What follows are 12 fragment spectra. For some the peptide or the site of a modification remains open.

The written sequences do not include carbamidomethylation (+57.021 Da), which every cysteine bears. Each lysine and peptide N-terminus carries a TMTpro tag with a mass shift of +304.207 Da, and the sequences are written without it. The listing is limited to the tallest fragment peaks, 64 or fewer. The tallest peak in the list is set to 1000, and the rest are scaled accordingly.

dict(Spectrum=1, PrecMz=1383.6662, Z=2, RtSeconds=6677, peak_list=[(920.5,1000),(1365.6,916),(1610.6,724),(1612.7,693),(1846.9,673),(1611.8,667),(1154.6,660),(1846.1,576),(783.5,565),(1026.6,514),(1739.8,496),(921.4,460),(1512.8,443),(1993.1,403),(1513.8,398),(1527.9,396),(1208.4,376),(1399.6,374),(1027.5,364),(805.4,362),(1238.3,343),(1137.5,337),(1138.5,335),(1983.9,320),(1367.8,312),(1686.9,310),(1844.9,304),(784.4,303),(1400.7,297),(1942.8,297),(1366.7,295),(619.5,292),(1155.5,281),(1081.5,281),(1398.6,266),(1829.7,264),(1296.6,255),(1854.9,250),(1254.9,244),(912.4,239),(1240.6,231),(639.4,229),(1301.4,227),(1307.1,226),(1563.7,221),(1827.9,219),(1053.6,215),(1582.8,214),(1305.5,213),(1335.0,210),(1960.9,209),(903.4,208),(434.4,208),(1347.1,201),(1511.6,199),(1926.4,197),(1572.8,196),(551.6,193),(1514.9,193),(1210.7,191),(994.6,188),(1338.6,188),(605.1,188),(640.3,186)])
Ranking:
  EGQWDCSACLVQ[+0.9840]NEGSSTK as its M+1 isotope	0.60
  EGQWDCSACLVQN[+0.9840]EGSSTK as its M+1 isotope	0.25
Source protein: E3 SUMO-protein ligase RanBP2 (RANBP2, P49792); Location: 1480-1498; Observed mass: 2765.318 Da (M+1 peak)
Peak identities for the first candidate: b1 (434.4), b3 (619.5), y3 (639.4), y5 (783.5), y5+i (784.4), b4 (805.4), b5-NH3 (903.4), y6 (912.4), b5 (920.5), b5+i (921.4), y7 (1026.6), y7+i (1027.5), a8 (1210.7), b8 (1238.3), y9 (1254.9), y10 (1367.8), b9 (1398.6), b10 (1511.6), y11 (1527.9), a11 (1582.8), b11 (1610.6), b11+i (1611.8), b12 (1739.8), y14-H2O (1827.9), y14 (1846.1), y14+i (1846.9), y15 (1960.9)

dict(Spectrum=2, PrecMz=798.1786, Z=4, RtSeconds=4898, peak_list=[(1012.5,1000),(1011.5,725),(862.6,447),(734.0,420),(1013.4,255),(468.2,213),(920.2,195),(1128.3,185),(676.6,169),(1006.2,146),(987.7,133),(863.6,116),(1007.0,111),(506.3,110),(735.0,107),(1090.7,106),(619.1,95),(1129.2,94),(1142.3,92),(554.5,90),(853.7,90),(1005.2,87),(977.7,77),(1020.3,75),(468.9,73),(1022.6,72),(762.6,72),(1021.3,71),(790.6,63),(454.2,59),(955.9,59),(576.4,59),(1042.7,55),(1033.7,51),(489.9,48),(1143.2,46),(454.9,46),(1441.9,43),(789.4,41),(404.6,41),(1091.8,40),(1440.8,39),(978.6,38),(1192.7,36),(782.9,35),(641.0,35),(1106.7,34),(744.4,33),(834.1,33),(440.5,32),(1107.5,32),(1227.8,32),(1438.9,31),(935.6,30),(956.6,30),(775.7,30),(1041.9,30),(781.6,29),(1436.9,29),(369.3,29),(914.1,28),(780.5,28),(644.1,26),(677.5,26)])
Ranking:
  KAVAEEDN[+0.9840]GSIGEETDSSPGRK	0.95
Precursor mass error: +7.3 ppm; Matched intensity: 48%; Backbone bonds with an ion: 10 of 21; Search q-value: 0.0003; Source protein: Stromal interaction molecule 1 (STIM1, Q13586); Location: 651-672; Observed mass: 3188.685 Da; Residues the ladder does not order: A2-V3, N8-G9, S10-E13, T15-D16, S17-K22
Peak identities: b1^2 (369.3), y6^2 (468.2), b5^2 (554.5), y8^2 (576.4), b6^2 (619.1), y9^2 (641.0), b7^2 (676.6), y11^2 or b8^2 (734.0), b9^2 (762.6), a2 (780.5), y13^2 (834.1), b11-H2O^2 or y14-H2O^2 (853.7), y14^2 or b11^2 (862.6), y15^2 (920.2), y6 (935.6), y16^2 (977.7), b14-H2O^2 or b14-NH3^2 (1011.5), b5-NH3 (1090.7), b5-NH3+i (1091.8), y18^2 (1106.7), b16^2 (1128.3), y19^2 (1142.3)

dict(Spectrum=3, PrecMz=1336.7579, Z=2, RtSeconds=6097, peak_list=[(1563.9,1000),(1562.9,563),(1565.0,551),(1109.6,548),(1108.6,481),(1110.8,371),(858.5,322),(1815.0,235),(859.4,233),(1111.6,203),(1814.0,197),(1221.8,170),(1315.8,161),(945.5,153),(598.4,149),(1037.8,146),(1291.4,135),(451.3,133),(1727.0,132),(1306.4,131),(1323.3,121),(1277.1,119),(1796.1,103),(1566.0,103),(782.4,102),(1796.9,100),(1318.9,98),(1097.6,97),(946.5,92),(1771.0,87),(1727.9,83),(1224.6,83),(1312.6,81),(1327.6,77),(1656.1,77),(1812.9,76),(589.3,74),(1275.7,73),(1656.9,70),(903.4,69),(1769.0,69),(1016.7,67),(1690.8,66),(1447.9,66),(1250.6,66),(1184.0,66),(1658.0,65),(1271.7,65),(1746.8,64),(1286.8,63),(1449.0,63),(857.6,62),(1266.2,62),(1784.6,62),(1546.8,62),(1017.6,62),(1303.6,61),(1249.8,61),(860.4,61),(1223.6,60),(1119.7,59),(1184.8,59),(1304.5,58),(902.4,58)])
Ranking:
  Q[+0.9840]RPSEIKDYSPYFK as its M+1 isotope	0.85
  QRPSEIKDYSPYFK as its M+2 isotope	0.05
Matched intensity: 48%; Backbone bonds with an ion: 9 of 13; Source protein: Keratin, type I cytoskeletal 16 (KRT16, P08779); Location: 156-169; Observed mass: 2671.501 Da (M+1 peak); Residues the ladder does not order: R2-E5, P11-Y12
Peak identities for the first candidate: y1 (451.3), y2 (598.4), b8^2 (782.4), y4 (858.5), b5 (903.4), y5 (945.5), y5+i (946.5), b6 (1016.7), b12^2 (1037.8), y6 (1108.6), y13^2 (1119.7), y7 (1223.6), b8-NH3 (1546.8), b8 (1563.9), b8+i (1565.0), y8 (1656.1), y8+i (1656.9), b9 (1727.0), b9+i (1727.9), y9 (1769.0), b10-H2O (1796.1), b10-H2O+i (1796.9), b10 (1814.0), b10+i (1815.0)

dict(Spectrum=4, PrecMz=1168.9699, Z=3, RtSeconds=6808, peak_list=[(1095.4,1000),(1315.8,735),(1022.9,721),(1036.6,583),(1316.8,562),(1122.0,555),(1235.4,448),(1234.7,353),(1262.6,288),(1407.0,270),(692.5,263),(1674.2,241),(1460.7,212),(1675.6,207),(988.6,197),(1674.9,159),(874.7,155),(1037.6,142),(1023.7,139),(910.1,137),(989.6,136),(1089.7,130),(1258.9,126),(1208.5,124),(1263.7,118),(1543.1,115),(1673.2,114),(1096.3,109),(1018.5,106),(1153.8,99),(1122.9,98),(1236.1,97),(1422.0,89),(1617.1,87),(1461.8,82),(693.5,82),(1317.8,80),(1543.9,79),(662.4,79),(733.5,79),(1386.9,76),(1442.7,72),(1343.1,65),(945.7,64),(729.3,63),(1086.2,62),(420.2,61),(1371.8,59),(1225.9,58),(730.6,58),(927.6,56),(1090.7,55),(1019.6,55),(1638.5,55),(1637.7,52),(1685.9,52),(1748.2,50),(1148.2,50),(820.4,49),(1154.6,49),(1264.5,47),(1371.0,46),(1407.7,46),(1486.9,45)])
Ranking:
  DLEASSEPEPTPGAAKPETPQAPPLLPR as its M+1 isotope	0.85
  something else	0.15
Matched intensity: 76%; Backbone bonds with an ion: 15 of 27; Source protein: Synaptojanin-2 (SYNJ2, O15056); Location: 1202-1229; Observed mass: 3503.888 Da (M+1 peak); Residues the ladder does not order: L2-E3, S6-E7, P8-E9, P10-T11, P12-G13, P17-E18, P20-A22, P23-L26, P27-R28
Peak identities: b1 (420.2), b3 (662.4), y6 (692.5), y6+i (693.5), b4 (733.5), b5 (820.4), y13^2 (874.7), y14^2 (910.1), y15^2 (945.7), y9 (988.6), y9+i (989.6), b7-H2O (1018.5), b7-H2O+i (1019.6), y17^2 (1022.9), b7 (1036.6), b7+i (1037.6), b16-H2O^2 (1086.2), y10 (1089.7), y10+i (1090.7), b16^2 (1095.4), y19^2 (1122.0), b18^2 (1208.5), y21-H2O^2 (1225.9), y21^2 (1234.7), b19^2 (1258.9), b9 (1262.6), b9+i (1263.7), y12 (1315.8), y12+i (1316.8), y23^2 (1343.1), b22^2 (1407.0), y25^2 (1422.0), b11-H2O (1442.7), b11 (1460.7), b11+i (1461.8), y27^2 (1543.1), b26^2 (1617.1), b14 (1685.9), y13 (1748.2)

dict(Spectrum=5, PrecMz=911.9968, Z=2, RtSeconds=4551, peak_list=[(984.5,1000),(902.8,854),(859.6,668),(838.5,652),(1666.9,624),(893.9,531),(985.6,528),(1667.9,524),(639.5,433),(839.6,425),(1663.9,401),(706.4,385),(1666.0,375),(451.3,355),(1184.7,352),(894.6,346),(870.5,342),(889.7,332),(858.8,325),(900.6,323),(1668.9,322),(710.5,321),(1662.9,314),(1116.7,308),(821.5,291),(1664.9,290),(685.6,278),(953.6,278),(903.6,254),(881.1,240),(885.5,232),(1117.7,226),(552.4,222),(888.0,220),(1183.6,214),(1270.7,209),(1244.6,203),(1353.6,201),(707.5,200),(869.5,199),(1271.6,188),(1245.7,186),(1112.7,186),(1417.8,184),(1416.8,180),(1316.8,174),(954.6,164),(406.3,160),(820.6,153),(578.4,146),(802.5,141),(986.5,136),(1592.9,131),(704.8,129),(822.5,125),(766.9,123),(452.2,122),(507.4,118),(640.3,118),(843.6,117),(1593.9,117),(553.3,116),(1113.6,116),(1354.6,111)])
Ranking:
  TTAQYDQASTK as its M+1 isotope	0.95
Matched intensity: 52%; Backbone bonds with an ion: 10 of 10; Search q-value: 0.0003; Source protein: Centromere protein F (CENPF, P49454); Location: 346-356; Observed mass: 1821.979 Da (M+1 peak); Residues the ladder does not order: none
Peak identities: b1 (406.3), y1 (451.3), y1+i (452.2), b2 (507.4), y2 (552.4), b3 (578.4), y3 (639.5), y3+i (640.3), b4 (706.4), b4+i (707.5), y4 (710.5), y5-H2O (820.6), y5-NH3 (821.5), y5-NH3+i (822.5), y5 (838.5), y5+i (839.6), b5 (869.5), precursor-H2O^2 (902.8), y6 (953.6), y6+i (954.6), b6 (984.5), b6+i (985.6), y7 (1116.7), y7+i (1117.7), b8 (1183.6), y8 (1244.6), y8+i (1245.7), b9 (1270.7), b9+i (1271.6), b10-H2O (1353.6), b10-H2O+i (1354.6), y10 (1416.8), y10+i (1417.8)

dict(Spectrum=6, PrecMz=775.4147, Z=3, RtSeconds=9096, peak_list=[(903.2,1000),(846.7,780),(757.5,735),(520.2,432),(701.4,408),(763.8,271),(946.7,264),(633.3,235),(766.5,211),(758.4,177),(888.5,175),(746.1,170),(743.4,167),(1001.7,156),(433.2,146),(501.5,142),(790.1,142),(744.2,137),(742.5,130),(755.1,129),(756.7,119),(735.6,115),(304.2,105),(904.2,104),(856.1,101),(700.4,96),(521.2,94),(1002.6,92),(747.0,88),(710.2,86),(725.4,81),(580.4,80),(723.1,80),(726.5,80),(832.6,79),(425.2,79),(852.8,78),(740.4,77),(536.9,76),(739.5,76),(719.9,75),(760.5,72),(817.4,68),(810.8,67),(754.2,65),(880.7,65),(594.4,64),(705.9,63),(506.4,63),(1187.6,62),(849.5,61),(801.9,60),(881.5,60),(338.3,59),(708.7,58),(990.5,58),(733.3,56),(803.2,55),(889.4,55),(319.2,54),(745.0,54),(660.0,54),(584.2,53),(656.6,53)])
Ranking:
  LLN[+0.9840]EIIADFDEIISEER	0.90
Precursor mass error: +4.4 ppm; Matched intensity: 54%; Backbone bonds with an ion: 10 of 16; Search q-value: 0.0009; Source protein: Adenylate cyclase type 6 (ADCY6, O43306); Location: 1007-1023; Observed mass: 2323.222 Da; Residues the ladder does not order: L1-I5, A7-D8, E16-R17
Peak identities: y2 (304.2), y3 (433.2), b6^2 (501.5), y4 (520.2), y4+i (521.2), b8^2 (594.4), y5 (633.3), b10^2 (725.4), b4-H2O (757.5), y13-H2O^2 (766.5), b11^2 (790.1), b12^2 (846.7), b5 (888.5), b5+i (889.4), b13^2 (903.2), b14^2 (946.7), y8 (990.5), b6 (1001.7), b6+i (1002.6), b8 (1187.6)

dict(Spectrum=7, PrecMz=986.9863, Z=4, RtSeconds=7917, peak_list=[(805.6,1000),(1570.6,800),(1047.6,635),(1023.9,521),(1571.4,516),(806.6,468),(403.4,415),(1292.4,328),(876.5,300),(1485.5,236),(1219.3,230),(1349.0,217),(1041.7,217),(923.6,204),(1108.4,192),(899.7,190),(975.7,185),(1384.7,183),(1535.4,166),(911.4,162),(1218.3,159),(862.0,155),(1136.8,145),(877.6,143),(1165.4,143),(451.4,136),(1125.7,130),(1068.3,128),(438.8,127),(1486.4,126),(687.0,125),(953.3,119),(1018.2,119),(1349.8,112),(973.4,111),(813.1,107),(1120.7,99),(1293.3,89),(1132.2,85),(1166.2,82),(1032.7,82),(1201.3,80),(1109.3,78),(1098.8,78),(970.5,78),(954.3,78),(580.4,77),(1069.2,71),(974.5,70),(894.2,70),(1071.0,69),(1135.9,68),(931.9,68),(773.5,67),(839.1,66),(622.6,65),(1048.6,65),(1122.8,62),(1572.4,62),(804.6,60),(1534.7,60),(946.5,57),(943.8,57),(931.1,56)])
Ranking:
  HPLFTQSQESSCDQN[+0.9840]ADWFIASDVAPQEK	0.55
  HPLFTQSQESSCDQ[+0.9840]NADWFIASDVAPQEK	0.25
  HPLFTQSQESSCDQNADWFIASDVAPQEK as its M+1 isotope	0.10
Source protein: Centrosomal protein of 97 kDa (CEP97, Q8IW35); Location: 665-693; Observed mass: 3943.916 Da
Peak identities for the first candidate: y4^2 (403.4), y5^2 (438.8), y1 (451.4), y2 (580.4), b8^2 (622.6), b9^2 (687.0), y4 (805.6), y4+i (806.6), y5 (876.5), y5+i (877.6), b13^2 (911.4), y6 or b14^2 (975.7), b7-NH3 (1098.8), b18^2 (1219.3), b19^2 (1292.4), b20^2 (1349.0), b21^2 (1384.7), b24^2 (1535.4), b25^2 (1570.6)

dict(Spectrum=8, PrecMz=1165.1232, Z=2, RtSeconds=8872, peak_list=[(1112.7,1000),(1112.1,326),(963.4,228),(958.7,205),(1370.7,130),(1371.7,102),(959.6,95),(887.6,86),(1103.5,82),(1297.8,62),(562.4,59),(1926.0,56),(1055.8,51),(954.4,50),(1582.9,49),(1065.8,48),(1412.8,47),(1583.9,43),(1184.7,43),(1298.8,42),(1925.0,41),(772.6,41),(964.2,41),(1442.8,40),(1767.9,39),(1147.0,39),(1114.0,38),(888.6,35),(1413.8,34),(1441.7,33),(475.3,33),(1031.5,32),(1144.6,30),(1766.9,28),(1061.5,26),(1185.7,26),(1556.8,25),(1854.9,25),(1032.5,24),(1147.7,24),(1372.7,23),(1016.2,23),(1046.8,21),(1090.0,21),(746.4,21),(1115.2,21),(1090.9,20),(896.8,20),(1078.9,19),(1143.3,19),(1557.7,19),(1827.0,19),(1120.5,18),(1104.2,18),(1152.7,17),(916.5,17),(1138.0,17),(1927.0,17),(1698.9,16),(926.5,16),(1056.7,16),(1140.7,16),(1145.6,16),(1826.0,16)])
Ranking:
  GLSPLDAPELDGLDQVGQIS as its M+1 isotope	0.98
Matched intensity: 39%; Backbone bonds with an ion: 11 of 19; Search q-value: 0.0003; Source protein: Liprin-beta-2 (PPFIBP2, Q8ND30); Location: 857-876; Observed mass: 2328.232 Da (M+1 peak); Residues the ladder does not order: G1-L2, P4-L5, P8-E9, G12-L13, D14-Q15, G17-S20
Peak identities: b2 (475.3), b3 (562.4), y7 (746.4), b5 (772.6), b6 (887.6), b6+i (888.6), y9 (916.5), b7 (958.7), b7+i (959.6), y10 (1031.5), y10+i (1032.5), y11 (1144.6), y11+i (1145.6), b9 (1184.7), b9+i (1185.7), b10 (1297.8), b10+i (1298.8), y13 (1370.7), y13+i (1371.7), b11 (1412.8), b11+i (1413.8), y14 (1441.7), y15 (1556.8), y15+i (1557.7), b13 (1582.9), b13+i (1583.9), y17 (1766.9), b15 (1826.0), b15+i (1827.0), b16 (1925.0), b16+i (1926.0)

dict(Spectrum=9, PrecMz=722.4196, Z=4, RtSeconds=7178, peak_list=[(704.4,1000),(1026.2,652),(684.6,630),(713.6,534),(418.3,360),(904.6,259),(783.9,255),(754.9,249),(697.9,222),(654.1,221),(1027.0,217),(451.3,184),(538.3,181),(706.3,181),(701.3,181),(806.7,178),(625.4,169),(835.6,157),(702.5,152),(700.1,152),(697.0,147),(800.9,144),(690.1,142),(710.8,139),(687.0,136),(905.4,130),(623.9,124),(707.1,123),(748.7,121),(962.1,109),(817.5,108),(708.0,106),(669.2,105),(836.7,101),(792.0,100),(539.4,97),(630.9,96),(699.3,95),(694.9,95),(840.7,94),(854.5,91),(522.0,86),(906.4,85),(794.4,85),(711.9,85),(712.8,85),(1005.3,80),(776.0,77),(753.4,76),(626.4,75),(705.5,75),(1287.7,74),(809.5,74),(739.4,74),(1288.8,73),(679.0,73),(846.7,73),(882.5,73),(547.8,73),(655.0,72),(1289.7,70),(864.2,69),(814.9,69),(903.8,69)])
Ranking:
  NIKDVQSPGFLNEPLSSK as its M+1 isotope	0.95
Matched intensity: 21%; Backbone bonds with an ion: 6 of 17; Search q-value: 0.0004; Source protein: Outer kinetochore KNL1 complex subunit KNL1 (KNL1, Q8NG31); Location: 1070-1087; Observed mass: 2885.649 Da (M+1 peak); Residues the ladder does not order: N1-V5, S7-E13, P14-L15
Peak identities: y5^2 (418.3), y1 (451.3), y2 (538.3), y3 (625.4), y3+i (626.4), b6^2 (654.1), y5 (835.6), y5+i (836.7), y13^2 (854.5), b13^2 (1026.2)

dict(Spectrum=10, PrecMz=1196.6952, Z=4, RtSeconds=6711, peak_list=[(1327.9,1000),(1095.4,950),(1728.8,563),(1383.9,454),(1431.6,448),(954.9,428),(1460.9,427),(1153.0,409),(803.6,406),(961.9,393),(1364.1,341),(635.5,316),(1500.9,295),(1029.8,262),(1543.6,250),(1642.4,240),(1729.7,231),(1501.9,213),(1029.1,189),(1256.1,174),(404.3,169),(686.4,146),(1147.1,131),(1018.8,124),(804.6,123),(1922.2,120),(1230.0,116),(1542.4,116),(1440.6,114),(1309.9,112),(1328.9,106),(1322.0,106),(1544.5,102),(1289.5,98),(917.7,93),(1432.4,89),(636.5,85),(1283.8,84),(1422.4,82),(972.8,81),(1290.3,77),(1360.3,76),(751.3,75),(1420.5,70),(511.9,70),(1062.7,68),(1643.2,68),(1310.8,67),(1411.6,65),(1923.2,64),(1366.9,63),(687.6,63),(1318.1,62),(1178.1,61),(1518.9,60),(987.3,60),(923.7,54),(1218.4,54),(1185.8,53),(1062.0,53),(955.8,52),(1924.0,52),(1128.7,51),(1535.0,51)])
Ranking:
  VPANPASVSTVPSKLPTSSKPPGAVPSN[+0.9840]ALTNPAPSK	0.45
  VPANPASVSTVPSKLPTSSKPPGAVPSNALTNPAPSK as its M+1 isotope	0.25
  something else	0.30
Observed mass: 4782.752 Da
Peak identities for the first candidate: b1 (404.3), y3 (635.5), y3+i (636.5), b4 (686.4), b4+i (687.6), y5 (803.6), y5+i (804.6), y6 (917.7), b7-H2O (923.7), b20^3 (954.9), b14^2 (972.8), y7 (1018.8), b15^2 (1029.1), b24^3 (1062.0), b25^3 (1095.4), y26^3 (1153.0), y9-NH3 (1185.8), b29^3 (1218.4), b30^3 or y20-H2O^2 (1256.1), b11-H2O (1309.9), b11 or b32^3 (1327.9), b33^3 (1360.3), y22^2 (1364.1), y33^3 (1366.9), b34^3 (1383.9), b20-H2O^2 (1422.4), b20^2 (1431.6), y36^3 (1460.9), y12 (1501.9), b25^2 (1642.4), y26^2 or y15 (1728.8), y30^2 (1922.2)

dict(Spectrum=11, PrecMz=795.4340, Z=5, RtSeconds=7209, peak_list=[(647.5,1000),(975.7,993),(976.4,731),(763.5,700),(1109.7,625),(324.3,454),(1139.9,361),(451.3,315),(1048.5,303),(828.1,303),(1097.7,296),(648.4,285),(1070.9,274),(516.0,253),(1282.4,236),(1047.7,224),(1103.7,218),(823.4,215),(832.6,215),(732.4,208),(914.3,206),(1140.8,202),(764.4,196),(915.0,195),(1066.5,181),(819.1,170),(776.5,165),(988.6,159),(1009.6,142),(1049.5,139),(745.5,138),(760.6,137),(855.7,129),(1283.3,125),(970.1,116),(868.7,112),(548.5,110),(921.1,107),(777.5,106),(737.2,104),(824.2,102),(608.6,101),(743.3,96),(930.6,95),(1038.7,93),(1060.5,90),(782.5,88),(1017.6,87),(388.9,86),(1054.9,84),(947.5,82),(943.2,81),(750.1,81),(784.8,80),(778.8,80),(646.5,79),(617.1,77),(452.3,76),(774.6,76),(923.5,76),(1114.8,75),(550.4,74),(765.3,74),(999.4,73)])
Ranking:
  GSVSQPSTPSPPKPTGIFQTSAN[+0.9840]SSFEPVK	0.40
  GSVSQPSTPSPPKPTGIFQTSANSSFEPVK as its M+1 isotope	0.30
  GSVSQPSTPSPPKPTGIFQ[+0.9840]TSANSSFEPVK	0.15
  something else	0.15
Source protein: Protein transport protein Sec16A (SEC16A, O15027); Location: 586-615; Observed mass: 3972.134 Da
Peak identities for the first candidate: y3^2 (324.3), y4^2 (388.9), y1 (451.3), y1+i (452.3), b3 (548.5), y2 (550.4), y3 (647.5), y3+i (648.4), b5 (763.5), b5+i (764.4), y4 (776.5), y4+i (777.5), y5 (923.5), b7 (947.5), y16^2 or y23^3 (1009.6), b8 (1048.5), b8+i (1049.5), y25^3 (1070.9), y7 (1097.7)

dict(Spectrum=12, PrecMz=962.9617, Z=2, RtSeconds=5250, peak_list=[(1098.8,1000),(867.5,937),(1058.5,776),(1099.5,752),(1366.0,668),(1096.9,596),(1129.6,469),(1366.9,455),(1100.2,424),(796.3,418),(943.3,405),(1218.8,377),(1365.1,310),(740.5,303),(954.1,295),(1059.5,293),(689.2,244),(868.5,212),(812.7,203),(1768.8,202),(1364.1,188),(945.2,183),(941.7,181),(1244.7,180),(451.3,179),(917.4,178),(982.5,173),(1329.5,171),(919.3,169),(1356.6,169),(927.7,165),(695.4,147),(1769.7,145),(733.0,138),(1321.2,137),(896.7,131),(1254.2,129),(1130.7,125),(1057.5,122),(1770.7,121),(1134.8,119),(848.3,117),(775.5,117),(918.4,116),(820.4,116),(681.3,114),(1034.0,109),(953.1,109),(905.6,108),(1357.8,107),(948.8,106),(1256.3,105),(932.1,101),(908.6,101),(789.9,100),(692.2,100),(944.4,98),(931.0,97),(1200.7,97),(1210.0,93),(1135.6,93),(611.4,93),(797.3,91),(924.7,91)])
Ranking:
  CTDDFN[+0.9840]GAQCK	0.65
  CTDDFNGAQ[+0.9840]CK	0.35
Source protein: 26S proteasome regulatory subunit 6A (PSMC3, P17980); Location: 387-397; Observed mass: 1923.909 Da
Peak identities for the first candidate: y1 (451.3), y2 (611.4), b3 (681.3), b4 (796.3), b4+i (797.3), y5 (867.5), y5+i (868.5), b5 (943.3), b5+i (944.4), precursor-H2O^2 (954.1), y6 (982.5), b6 (1058.5), b6+i (1059.5), y7 (1129.6), y7+i (1130.7), y8 (1244.7)

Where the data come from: This sample is of Homo sapiens origin. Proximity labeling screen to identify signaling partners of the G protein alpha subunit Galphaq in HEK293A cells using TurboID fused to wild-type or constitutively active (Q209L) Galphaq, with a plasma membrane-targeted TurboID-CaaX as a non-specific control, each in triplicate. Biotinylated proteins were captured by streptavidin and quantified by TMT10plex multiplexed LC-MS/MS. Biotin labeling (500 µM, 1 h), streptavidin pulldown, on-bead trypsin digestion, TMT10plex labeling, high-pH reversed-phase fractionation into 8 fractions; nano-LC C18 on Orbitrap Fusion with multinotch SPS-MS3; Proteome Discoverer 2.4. Recorded for this sample: strain: HEK293A; material: cells; extract: streptavidin pulldown of biotinylated proteins; multiplexed conditions: Galphaq(Q209L)-TurboID, Galphaq(wild type)-TurboID, TurboID-CaaX control. The digesting enzyme was trypsin. MS2 spectra: CID, acquired on Orbitrap Fusion. Fragments were measured at unit resolution, so match them within 0.5 m/z.